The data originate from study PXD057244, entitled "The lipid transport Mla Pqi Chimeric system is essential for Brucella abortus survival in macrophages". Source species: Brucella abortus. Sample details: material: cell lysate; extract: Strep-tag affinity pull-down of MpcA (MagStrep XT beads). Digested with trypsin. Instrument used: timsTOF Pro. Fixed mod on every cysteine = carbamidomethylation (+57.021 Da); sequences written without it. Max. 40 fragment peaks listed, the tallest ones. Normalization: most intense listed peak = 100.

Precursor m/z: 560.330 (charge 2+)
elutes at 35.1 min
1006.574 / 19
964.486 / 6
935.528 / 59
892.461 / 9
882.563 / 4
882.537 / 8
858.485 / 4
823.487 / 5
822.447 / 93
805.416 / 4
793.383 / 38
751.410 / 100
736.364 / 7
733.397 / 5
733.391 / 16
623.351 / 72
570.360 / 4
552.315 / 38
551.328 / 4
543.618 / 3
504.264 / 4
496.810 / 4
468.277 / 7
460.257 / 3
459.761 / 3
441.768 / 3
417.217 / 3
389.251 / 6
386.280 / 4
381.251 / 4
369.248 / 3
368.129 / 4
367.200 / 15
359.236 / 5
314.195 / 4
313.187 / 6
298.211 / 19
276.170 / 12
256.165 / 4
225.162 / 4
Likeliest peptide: LALAQAYLTR
Assignment confidence: almost certain, 99%
Modifications: none; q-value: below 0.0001; Source protein: Porphobilinogen deaminase (hemC, Q57B08); Location: 20-29; Taxon: Brucella abortus; Order not shown by the fragments: T9-R10
Fragment assignments: 751.410 y6, 822.447 y7, 623.351 y5, 935.528 y8, 552.315 y4, 1006.574 y9, 298.211 b3, 367.200 y6-H2O++, 276.170 y2, 468.277 y8++, 313.187 internal LAQ, 389.251 y3, 733.397 y6-H2O, 256.165 internal ALA, 551.328 p-H2O++, 805.416 y7-NH3, 369.248 b4, 459.761 y8-NH3++